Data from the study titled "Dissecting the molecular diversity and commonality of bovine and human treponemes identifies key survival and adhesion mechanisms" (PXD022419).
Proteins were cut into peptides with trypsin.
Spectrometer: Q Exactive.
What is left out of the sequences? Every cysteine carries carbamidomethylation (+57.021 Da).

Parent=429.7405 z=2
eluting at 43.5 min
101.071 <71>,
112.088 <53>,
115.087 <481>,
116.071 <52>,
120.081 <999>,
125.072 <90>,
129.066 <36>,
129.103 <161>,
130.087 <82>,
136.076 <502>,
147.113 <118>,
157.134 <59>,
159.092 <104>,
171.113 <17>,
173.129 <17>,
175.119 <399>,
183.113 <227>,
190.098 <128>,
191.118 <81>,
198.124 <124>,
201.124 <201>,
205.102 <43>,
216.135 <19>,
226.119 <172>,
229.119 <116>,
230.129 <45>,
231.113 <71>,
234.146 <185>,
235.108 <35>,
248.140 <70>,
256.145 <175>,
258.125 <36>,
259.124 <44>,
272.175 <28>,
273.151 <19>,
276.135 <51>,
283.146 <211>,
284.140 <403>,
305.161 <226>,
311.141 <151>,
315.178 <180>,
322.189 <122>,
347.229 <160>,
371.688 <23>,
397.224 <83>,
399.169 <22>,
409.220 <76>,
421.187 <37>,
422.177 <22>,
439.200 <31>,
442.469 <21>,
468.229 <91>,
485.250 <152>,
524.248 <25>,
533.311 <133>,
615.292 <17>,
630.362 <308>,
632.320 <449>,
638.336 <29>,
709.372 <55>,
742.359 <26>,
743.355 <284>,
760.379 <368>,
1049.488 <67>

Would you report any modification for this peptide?
No reportable modification.

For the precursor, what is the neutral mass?
Evaluating 2 × (m/z − 1.00728) gives 857.466 Da.

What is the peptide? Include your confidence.
LDPWLSK
Assignment confidence: very high

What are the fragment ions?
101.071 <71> [?],
112.088 <53> [?],
115.087 <481> [?],
116.071 <52> [?],
120.081 <999> [?],
125.072 <90> [?],
129.066 <36> [?],
129.103 <161> [y1-18],
130.087 <82> [y1-17],
136.076 <502> [?],
147.113 <118> [y1],
157.134 <59> [?],
159.092 <104> [immonium W],
171.113 <17> [?],
173.129 <17> [?],
175.119 <399> [?],
183.113 <227> [?],
190.098 <128> [?],
191.118 <81> [?],
198.124 <124> [?],
201.124 <201> [a2],
205.102 <43> [?],
216.135 <19> [y2-18],
226.119 <172> [?],
229.119 <116> [b2],
230.129 <45> [?],
231.113 <71> [?],
234.146 <185> [y2],
235.108 <35> [?],
248.140 <70> [?],
256.145 <175> [?],
258.125 <36> [?],
259.124 <44> [?],
272.175 <28> [?],
273.151 <19> [?],
276.135 <51> [?],
283.146 <211> [?],
284.140 <403> [?],
305.161 <226> [?],
311.141 <151> [?],
315.178 <180> [?],
322.189 <122> [?],
347.229 <160> [y3],
371.688 <23> [?],
397.224 <83> [?],
399.169 <22> [?],
409.220 <76> [?],
421.187 <37> [?],
422.177 <22> [?],
439.200 <31> [?],
442.469 <21> [?],
468.229 <91> [?],
485.250 <152> [?],
524.248 <25> [?],
533.311 <133> [y4],
615.292 <17> [?],
630.362 <308> [y5],
632.320 <449> [?],
638.336 <29> [?],
709.372 <55> [?],
742.359 <26> [?],
743.355 <284> [?],
760.379 <368> [?],
1049.488 <67> [?]

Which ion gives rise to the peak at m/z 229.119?
That peak, m/z 229.119, is b2: the first 2 residues (LD), charge 1+.

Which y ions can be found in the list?
y1, y2, y3, y4 and y5.

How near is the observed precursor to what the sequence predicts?
Error in ppm: +2.0 (calculated m/z 429.7396).

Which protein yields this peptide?
RNA helicase (TPHV1_40002, A0A0B7GV26, Treponema phagedenis), residues 114 to 120; number of other genes with the same peptide: 5.